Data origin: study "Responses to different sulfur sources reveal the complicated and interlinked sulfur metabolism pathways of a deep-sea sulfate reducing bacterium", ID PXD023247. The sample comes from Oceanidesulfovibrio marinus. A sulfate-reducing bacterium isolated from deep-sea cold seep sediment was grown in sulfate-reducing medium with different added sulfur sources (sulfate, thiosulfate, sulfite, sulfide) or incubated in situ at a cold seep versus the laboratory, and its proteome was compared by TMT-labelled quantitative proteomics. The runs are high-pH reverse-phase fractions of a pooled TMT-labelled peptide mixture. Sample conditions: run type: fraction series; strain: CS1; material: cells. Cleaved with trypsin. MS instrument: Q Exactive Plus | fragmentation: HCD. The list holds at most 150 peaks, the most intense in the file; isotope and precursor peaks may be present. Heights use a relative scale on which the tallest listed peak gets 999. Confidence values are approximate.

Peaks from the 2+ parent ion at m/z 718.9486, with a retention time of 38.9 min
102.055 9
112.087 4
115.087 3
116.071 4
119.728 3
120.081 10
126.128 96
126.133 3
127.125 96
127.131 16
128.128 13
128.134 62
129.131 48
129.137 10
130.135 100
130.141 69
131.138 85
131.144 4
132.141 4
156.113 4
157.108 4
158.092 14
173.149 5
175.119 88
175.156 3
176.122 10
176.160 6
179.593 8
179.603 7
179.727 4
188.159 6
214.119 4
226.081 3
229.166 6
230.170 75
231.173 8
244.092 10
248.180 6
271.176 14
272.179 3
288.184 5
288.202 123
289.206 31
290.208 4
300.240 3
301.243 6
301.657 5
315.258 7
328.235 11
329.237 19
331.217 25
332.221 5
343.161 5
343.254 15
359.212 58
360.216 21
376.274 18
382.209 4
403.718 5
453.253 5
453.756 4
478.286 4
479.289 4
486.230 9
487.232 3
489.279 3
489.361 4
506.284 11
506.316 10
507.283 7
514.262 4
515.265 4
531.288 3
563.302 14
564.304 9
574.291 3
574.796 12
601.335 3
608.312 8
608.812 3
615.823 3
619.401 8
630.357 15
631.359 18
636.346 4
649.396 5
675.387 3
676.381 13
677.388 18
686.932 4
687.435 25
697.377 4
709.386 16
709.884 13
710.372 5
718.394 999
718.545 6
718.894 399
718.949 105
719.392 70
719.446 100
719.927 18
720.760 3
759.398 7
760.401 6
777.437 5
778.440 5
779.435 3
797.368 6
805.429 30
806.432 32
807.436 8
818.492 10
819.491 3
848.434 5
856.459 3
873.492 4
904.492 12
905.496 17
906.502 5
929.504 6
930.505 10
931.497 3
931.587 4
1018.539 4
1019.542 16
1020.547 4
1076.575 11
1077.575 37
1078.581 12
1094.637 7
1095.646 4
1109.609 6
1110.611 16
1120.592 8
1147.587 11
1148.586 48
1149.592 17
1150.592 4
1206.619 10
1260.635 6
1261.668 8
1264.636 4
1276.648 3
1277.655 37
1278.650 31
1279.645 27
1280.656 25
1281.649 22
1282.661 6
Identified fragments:
126.128: reporter ion
126.133: reporter ion
127.125: reporter ion
127.131: reporter ion
128.128: reporter ion
128.134: reporter ion
129.131: reporter ion
129.137: reporter ion
130.135: reporter ion
130.141: reporter ion
131.138: reporter ion
131.144: reporter ion
132.141: reporter ion 13C
230.170: tag ion
231.173: tag ion 13C
315.258: a_1
343.254: b_1
376.274: y_1
489.361: y_2
506.316: b_2
619.401: b_3
718.949: prec++
719.446: prec++ 13C
818.492: y_6
819.491: y_6 13C
1094.637: y_8
1095.646: y_8 13C
Assignment: [TMT6plex]-LYLGSGQIK[TMT6plex] 90%
Mass error: +1.5 ppm; Backbone bonds with an ion: 5 of 8; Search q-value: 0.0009; Protein's organism: Oceanidesulfovibrio marinus; Observed mass: 1435.883 Da
Probably co-isolated: [TMT6plex]-EFGIEVNEIR/2 at m/z 717.89, with y_1 175.119, y_2 288.202, b_2 506.284, y_4 531.288, b_3 563.302, y_5 630.357, b_4 676.381, y_6 759.398, b_5 805.429, b_6 904.492, y_8 929.504, b_7 1018.539, y_9 1076.575, b_8 1147.587